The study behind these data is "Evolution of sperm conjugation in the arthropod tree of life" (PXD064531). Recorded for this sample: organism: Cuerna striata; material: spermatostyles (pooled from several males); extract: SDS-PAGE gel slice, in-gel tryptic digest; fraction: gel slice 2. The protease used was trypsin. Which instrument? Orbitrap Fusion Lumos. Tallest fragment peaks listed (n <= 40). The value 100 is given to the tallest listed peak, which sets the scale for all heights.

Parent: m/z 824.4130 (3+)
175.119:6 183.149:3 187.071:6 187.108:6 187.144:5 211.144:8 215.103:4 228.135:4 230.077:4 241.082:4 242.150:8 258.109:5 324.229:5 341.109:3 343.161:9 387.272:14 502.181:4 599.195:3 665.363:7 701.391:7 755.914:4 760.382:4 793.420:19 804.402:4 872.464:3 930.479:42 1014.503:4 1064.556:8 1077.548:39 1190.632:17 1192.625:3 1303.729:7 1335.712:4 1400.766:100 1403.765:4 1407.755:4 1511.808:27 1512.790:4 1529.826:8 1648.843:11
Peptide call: AGEEDNIDVQPLLFHQYDVLR (high, 99%)
Modified residues: none | Chemical formula: C110H167N29O36 | Calculated mass: 2470.2129 Da | Mass error: +1.7 ppm | Intensity explained: 78% | Bond coverage: 10 of 20 | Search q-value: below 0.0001 | Residues the ladder does not order: A1-E3, E4-D5, N6-Q10, P11-L12, Y17-D18, V19-L20
Interpreted peaks: y1 at 175.119, int(PL-CO) at 183.149, int(GE) at 187.071, int(DV-CO) at 187.108, int(PL) at 211.144, int(DV) at 215.103, int(NI) at 228.135, int(DN) at 230.077, b3 at 258.109, int(PLL) at 324.229, int(DNI) at 343.161, y3 at 387.272, b5 at 502.181, b6-NH3 at 599.195, y5 at 665.363, y12-H2O 2+ at 755.914, y6 at 793.420, y7 at 930.479, y8 at 1077.548, y9 at 1190.632, y11 at 1400.766, y12-NH3 at 1511.808